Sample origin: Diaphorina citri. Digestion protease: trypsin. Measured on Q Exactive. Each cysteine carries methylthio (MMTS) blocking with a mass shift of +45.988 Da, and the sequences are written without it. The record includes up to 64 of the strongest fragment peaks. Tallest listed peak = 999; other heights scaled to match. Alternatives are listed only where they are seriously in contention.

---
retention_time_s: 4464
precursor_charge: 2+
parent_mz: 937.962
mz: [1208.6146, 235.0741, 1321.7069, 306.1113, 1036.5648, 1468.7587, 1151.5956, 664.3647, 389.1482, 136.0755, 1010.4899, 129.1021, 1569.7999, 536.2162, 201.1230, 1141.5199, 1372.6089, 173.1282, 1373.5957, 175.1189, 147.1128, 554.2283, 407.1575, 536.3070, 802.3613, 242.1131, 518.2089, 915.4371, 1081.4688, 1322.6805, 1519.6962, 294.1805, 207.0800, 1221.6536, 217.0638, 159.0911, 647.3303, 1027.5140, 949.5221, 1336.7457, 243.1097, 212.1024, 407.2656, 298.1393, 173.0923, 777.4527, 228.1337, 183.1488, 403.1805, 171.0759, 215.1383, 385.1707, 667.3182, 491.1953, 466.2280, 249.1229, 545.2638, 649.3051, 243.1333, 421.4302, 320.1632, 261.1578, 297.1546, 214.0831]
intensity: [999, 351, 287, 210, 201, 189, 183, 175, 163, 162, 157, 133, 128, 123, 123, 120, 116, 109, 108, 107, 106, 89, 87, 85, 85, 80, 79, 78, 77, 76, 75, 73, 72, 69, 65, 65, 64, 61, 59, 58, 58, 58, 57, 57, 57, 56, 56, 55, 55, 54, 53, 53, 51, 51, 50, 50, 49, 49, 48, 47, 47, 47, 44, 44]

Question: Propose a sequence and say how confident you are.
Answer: M(ox)SATFIGN(deam)STAIQELFK
P(correct): 99%

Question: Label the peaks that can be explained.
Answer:
ion	m/z
y1	147.1128
y2	294.1805
y3	407.2656
y4	536.3070
y5	664.3647
y6	777.4527
y8	949.5221
y9	1036.5648
y10	1151.5956
y11	1208.6146
y12	1321.7069
y13	1468.7587
y14	1569.7999
b2	235.0741
b3	306.1113
b4	407.1575
b5	554.2283
b6	667.3182
y1-H2O	129.1021
y5-NH3	647.3303
b2-CH4SO	171.0759
b2-H2O	217.0638
b3-CH4SO	242.1131
b4-H2O	389.1482
b5-H2O	536.2162
b6-H2O	649.3051
a2	207.0800
internal AT	173.0923
internal EL-CO	215.1383
internal EL	243.1333
internal TF	249.1229
internal FI	261.1578

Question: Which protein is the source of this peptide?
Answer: Tubulin beta chain (LOC103517423, A0A1S3DFH4), residues 363 to 379 (shared; other genes: 1).

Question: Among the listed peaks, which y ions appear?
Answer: y1, y2, y3, y4, y5, y6, y8, y9, y10, y11, y12, y13 and y14.